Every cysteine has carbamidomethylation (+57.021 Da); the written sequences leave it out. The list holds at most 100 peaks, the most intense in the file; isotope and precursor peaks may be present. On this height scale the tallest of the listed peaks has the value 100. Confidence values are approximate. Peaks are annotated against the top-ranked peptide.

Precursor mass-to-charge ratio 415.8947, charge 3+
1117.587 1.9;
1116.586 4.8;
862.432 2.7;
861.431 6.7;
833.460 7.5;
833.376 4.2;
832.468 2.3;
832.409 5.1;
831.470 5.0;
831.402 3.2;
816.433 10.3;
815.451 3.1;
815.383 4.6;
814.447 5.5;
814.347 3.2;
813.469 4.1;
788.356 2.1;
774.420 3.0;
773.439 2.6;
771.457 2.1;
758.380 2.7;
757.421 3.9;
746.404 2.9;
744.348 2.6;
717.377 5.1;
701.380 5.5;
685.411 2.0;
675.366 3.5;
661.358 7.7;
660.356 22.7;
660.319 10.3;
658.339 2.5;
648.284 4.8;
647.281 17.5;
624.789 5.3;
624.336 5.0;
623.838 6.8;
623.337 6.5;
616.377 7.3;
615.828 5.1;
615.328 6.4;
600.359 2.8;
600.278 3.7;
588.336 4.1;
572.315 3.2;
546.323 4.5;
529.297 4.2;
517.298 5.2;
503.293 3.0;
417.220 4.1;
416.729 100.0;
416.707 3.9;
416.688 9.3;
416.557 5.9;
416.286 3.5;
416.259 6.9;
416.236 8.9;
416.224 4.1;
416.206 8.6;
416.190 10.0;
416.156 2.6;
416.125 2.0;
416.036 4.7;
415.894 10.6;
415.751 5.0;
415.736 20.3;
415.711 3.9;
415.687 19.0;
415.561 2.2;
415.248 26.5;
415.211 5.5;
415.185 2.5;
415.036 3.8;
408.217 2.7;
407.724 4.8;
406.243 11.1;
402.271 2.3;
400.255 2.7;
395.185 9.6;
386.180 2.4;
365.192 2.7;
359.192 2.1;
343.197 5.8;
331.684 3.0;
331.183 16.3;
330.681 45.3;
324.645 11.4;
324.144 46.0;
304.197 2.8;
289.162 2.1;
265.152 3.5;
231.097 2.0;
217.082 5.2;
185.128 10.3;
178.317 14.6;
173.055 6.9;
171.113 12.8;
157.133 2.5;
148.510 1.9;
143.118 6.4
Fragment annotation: 402.27 = y4, 517.30 = y5 +D, 588.34 = y6 +A, 717.38 = y7 +E, 359.19 = y7²⁺, 572.32 = z6, 400.26 = b4, 529.30 = b5 +E, 265.15 = b5²⁺, 658.34 = b6 +E, 365.19 = b7²⁺ +A, 304.20 = c3 +KAS, 546.32 = c5 +LE, 675.37 = c6 +E, 746.40 = c7 +A, 861.43 = c8 +D, 1116.59 = c11 +LAA, 415.89 = precursor³⁺, 623.34 = precursor²⁺, 623.84 = precursor²⁺+i, 624.34 = precursor²⁺+2i, 862.43 = c8+i, 1117.59 = c11+i
Candidates, best first:
#1 KASLEEADLAAK: firm
Formula: C53H92N14O20; Theoretical neutral mass: 1244.6612 Da; Matched intensity: 13%; Bond coverage: 7 of 11; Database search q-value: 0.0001

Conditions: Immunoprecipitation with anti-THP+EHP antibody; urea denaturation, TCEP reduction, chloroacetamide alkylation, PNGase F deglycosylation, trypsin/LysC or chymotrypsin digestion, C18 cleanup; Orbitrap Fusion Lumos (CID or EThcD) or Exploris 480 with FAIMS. The sample: organism: Homo sapiens; method: Orbitrap Fusion Lumos, trypsin digest, EThcD. The proteins were cleaved with trypsin. Ions fragmented via EThcD.